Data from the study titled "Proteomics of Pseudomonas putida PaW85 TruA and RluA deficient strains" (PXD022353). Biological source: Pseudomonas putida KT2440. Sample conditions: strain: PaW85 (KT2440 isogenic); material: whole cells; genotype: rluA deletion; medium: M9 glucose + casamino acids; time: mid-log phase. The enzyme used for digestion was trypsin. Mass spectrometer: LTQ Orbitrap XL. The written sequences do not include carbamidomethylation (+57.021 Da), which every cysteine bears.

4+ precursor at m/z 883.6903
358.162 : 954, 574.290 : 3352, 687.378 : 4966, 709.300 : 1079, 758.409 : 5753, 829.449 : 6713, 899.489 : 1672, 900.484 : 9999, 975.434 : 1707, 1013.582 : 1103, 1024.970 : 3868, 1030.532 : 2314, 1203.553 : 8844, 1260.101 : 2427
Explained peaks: 900.484 -> y9, 1203.553 -> b21++, 829.449 -> y8, 758.409 -> y7, 687.378 -> y6, 1024.970 -> b18++, 574.290 -> y5, 1260.101 -> b22++, 1030.532 -> b9, 975.434 -> b17++, 899.489 -> b8, 1013.582 -> y10, 358.162 -> internal LED
First choice: RVSIDQSLMSTDEDDKEVLEDLIAAALNDAVR (fairly high, 90%)
Modified residues: none
Monoisotopic mass: 3530.7410 Da
Error: -2.5 ppm
Matched intensity: 98%
Bond coverage: 11 of 31
Neutral mass: 3530.732 Da
Stretches of unproven order: R1-L8, S10-E17, L19-D21, N28-R32